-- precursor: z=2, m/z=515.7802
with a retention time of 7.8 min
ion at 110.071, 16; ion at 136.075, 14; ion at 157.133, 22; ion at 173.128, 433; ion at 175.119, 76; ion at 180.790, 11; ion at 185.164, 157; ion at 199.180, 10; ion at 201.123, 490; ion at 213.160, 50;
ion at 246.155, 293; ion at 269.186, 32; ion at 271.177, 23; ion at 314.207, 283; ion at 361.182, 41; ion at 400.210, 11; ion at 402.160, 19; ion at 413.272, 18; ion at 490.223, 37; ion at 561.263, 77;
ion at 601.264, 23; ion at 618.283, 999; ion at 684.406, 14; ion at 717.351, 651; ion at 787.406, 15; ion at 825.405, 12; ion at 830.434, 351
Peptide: SLLVGAEDAR
Confidence in the match: high, 99%
Mods: none | Elemental formula: C43H75N13O16 | Monoisotopic mass: 1029.5455 Da | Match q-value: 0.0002 | Residues whose order the peaks leave open: S1-L2
Fragment annotation:
- 175.119: y1
- 246.155: y2
- 361.182: y3
- 490.223: y4
- 561.263: y5
- 618.283: y6
- 717.351: y7
- 830.434: y8
- 201.123: b2
- 314.207: b3
- 413.272: b4
- 173.128: a2
- 185.164: int LV-CO
- 213.160: int LV

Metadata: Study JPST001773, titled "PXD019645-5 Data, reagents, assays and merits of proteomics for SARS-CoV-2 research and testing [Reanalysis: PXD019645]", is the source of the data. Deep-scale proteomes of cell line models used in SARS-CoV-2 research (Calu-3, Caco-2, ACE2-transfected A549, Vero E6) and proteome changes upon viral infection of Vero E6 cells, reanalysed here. The sample was digested using trypsin. The measurements were made on Orbitrap Fusion Lumos.